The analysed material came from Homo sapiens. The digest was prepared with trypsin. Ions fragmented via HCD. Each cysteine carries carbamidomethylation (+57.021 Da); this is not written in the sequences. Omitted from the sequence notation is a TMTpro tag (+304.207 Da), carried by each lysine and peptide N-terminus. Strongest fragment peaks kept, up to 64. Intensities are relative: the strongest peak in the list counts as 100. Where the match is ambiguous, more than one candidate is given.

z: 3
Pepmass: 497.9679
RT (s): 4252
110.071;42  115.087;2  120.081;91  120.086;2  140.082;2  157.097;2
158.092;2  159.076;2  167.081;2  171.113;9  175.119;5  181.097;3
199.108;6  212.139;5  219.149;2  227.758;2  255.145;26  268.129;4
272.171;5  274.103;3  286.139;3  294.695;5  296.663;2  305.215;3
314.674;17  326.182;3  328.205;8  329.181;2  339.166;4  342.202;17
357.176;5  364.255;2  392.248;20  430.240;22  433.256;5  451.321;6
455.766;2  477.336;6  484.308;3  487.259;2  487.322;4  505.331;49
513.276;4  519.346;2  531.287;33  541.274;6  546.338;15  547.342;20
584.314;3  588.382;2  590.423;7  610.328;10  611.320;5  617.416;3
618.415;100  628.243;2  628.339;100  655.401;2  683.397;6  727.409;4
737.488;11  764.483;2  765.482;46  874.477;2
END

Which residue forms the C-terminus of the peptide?
It is arginine (R).

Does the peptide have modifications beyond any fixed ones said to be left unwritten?
The answer is no.

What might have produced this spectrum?
SILFVPTSAPR, probability 99%

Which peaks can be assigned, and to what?
175.119: y(1), 272.171: y(2), 430.240: y(4), 531.287: y(5), 628.339: y(6), 314.674: y(6) 2+, 727.409: y(7), 874.477: y(8), 392.248: b(1), 505.331: b(2), 618.415: b(3), 765.482: b(4), 158.092: y(1)-NH3, 255.145: y(2)-NH3, 326.182: y(3)-NH3, 513.276: y(5)-H2O, 610.328: y(6)-H2O, 611.320: y(6)-NH3, 487.322: b(2)-H2O, 364.255: a(1), 477.336: a(2), 590.423: a(3), 737.488: a(4), 159.076: internal SA, 171.113: internal PT-CO, 181.097: internal PT-H2O, 199.108: internal PT, 268.129: internal PTS-H2O, 286.139: internal PTS, 357.176: internal PTSA, 120.081: immonium F, 305.215: tag ion

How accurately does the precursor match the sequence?
The computed m/z is 497.9667; the error is therefore +2.5 ppm.